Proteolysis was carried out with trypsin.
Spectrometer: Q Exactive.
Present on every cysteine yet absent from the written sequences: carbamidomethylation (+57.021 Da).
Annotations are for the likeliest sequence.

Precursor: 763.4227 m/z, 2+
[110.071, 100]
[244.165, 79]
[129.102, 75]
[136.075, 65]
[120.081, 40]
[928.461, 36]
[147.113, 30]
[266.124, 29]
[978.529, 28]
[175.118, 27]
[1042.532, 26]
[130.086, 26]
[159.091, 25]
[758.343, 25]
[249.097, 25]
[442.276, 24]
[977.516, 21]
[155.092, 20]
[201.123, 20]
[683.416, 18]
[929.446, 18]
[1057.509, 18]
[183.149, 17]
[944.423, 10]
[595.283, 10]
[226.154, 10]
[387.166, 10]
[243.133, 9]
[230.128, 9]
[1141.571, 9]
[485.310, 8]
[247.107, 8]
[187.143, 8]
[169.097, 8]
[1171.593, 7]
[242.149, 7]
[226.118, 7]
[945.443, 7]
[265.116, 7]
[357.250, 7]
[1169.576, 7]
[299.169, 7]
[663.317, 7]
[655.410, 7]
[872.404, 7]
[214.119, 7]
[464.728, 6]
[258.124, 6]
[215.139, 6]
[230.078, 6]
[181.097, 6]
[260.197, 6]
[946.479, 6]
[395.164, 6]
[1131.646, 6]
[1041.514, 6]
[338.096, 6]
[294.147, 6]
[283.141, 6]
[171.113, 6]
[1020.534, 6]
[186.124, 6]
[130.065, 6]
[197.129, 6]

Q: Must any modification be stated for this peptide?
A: Negative.

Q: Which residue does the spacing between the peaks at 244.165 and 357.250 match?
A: The spacing comes out at 113.085. That corresponds to leucine or isoleucine (L/I), residue mass 113.084.

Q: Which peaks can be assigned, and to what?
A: y1 +K = 147.113, y2 +P = 244.165, y3 +L = 357.250, y4 +Q = 485.310, y6 +GL = 655.410, b2 +HQ = 266.124, b3 +E = 395.164, b5 +TV = 595.283, b6 +Y = 758.343, b8 +IG = 928.461, b8++ = 464.728, b10 +LQ = 1169.576, y1-H2O = 129.102, y1-NH3 = 130.086, y2-H2O = 226.154, b2-NH3 = 249.097, internal-IG = 171.113, internal-TV = 201.123, internal-LQ = 242.149, internal-GLQ = 299.169, immonium H = 110.071, immonium Y = 136.075

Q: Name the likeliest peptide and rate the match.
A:
  HQETVYIGLQLPK (99%)